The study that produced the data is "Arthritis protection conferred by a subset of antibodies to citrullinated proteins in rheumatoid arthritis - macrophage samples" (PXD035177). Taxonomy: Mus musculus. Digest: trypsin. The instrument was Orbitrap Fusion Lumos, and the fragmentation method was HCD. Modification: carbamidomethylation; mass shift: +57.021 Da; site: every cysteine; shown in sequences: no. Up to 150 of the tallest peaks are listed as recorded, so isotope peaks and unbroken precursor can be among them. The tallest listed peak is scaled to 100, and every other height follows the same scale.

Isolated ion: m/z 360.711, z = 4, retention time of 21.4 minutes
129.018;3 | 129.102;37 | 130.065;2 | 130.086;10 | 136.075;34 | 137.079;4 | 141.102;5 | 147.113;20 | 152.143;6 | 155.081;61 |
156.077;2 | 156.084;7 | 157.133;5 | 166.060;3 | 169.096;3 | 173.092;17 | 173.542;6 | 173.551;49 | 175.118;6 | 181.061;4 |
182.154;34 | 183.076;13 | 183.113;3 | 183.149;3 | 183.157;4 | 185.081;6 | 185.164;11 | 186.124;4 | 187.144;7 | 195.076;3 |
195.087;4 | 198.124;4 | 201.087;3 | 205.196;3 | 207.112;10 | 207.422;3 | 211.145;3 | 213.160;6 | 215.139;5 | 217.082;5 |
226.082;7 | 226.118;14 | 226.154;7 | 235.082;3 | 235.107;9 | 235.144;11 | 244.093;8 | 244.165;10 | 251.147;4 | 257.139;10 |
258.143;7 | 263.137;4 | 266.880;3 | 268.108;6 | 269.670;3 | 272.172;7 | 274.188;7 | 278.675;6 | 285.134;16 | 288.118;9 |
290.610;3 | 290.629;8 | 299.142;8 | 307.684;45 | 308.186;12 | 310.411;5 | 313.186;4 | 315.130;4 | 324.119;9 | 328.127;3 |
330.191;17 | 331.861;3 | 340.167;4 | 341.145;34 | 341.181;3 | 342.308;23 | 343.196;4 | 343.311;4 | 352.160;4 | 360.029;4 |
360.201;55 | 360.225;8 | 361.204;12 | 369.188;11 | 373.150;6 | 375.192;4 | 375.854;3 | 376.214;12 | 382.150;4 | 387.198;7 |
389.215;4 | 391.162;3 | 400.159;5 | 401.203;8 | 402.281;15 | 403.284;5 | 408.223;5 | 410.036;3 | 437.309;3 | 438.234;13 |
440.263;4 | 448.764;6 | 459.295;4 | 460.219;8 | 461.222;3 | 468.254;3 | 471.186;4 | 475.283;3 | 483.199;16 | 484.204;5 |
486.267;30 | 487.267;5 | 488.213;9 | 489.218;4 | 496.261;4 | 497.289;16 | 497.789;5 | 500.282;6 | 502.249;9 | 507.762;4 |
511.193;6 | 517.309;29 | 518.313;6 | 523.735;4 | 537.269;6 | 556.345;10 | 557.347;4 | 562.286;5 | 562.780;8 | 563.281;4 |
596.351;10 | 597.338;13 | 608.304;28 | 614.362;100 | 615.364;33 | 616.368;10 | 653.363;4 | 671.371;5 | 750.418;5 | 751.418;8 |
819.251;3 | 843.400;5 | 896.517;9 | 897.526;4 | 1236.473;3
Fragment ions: y1-H2O 129.102; y1-NH3 130.086; Y immonium 136.075; Y immonium isotope 137.079; y1 147.113; a2 185.164; b2 213.160; y2-H2O 226.154; y2 244.165; y5-H2O++ 269.670; y5++ 278.675; y9+++ 331.861; y8++ 448.764; y4 459.295; y9++ 497.289; y9++ isotope 497.789; y5 556.345; y5 isotope 557.347; y6-H2O 653.363; y6 671.371; y8 896.517; y8 isotope 897.526
Proposed sequence: IVYAPPKDPSKPK, probability 90%
Modified residues: none
Calculated monoisotopic mass: 1438.8184 Da
Intensity explained: 15%
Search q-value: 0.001
Organism: Mus musculus
Precursor neutral mass: 1438.815 Da
Residues whose order the peaks leave open: I1-V2, Y3-A4, P6-K7, S10-K11
Probable second peptide in the scan: EAPQDFHPDRVK [z=4] - b2 201.087; y3 402.281; y4 517.309; y5 614.362; y6 751.418